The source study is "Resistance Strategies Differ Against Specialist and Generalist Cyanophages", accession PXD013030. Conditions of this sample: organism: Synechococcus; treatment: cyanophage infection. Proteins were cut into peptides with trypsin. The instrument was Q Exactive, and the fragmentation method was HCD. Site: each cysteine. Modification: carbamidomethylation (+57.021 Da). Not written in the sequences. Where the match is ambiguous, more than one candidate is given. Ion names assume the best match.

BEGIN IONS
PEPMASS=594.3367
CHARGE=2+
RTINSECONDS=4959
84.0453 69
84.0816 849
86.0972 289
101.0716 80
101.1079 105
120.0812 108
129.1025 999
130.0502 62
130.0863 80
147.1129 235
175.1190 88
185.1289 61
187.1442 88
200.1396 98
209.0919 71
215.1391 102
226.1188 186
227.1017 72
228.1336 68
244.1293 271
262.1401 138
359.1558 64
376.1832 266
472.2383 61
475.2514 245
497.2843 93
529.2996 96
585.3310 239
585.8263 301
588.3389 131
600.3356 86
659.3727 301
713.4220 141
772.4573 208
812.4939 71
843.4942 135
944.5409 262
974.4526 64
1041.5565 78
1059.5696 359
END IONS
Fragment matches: y1 = 147.1129; y2 = 262.1401; y3 = 376.1832; y4 = 475.2514; y5 = 588.3389; y6 = 659.3727; y7 = 772.4573; y8 = 843.4942; y9 = 944.5409; y10 = 1059.5696; b2 = 244.1293; b5 = 529.2996; b6 = 600.3356; b7 = 713.4220; b8 = 812.4939; b10 = 1041.5565; y1-H2O = 129.1025; y1-NH3 = 130.0863; y3-NH3 = 359.1558; b2-H2O = 226.1188; b2-NH3 = 227.1017; a1 = 101.1079; prec-H2O++ = 585.3310; prec-NH3++ = 585.8263; internal-AL = 185.1289; imm K-NH3 = 84.0816; imm L/I = 86.0972
Call: KDTALAIVNDK, 0.99
Modifications: none; Theoretical neutral mass: 1186.6558 Da; Precursor error: +2.6 ppm; Share of listed intensity explained: 86%; Bonds covered: 10 of 10; Neutral mass: 1186.659 Da; Termini: one end was not made by the enzyme